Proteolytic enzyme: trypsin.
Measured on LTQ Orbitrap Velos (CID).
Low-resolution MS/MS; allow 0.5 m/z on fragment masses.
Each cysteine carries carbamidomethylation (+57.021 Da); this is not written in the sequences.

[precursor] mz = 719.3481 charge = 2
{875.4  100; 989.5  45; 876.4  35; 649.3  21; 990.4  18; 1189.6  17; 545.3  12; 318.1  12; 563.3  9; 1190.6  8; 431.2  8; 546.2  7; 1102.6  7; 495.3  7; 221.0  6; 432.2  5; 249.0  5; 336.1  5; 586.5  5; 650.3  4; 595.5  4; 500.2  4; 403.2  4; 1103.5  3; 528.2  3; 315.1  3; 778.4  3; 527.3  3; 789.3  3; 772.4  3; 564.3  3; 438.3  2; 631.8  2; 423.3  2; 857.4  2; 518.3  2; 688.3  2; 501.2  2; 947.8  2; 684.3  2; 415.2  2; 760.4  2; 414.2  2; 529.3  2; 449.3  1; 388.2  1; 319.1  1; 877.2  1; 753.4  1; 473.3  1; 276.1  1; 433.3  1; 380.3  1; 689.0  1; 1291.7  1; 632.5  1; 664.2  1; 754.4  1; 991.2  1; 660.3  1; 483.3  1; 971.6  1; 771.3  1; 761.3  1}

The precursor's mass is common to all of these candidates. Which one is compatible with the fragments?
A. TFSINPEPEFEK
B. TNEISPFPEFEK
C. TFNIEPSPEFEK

Selected: A, TFSINPEPEFEK.

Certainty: firm
Interpreted peaks:
  423.3 y3
  649.3 y5
  778.4 y6
  875.4 y7
  438.3 y7 2+
  989.5 y8
  495.3 y8 2+
  1102.6 y9
  1189.6 y10
  595.5 y10 2+
  249.0 b2
  336.1 b3
  563.3 b5
  660.3 b6
  789.3 b7
  857.4 y7-H2O
  586.5 y10-H2O 2+
  318.1 b3-H2O
  431.2 b4-H2O
  545.3 b5-H2O
  772.4 b7-NH3
  221.0 a2
  564.3 b5 isotope
  650.3 y5 isotope
  876.4 y7 isotope
  990.4 y8 isotope
  1103.5 y9 isotope
  1190.6 y10 isotope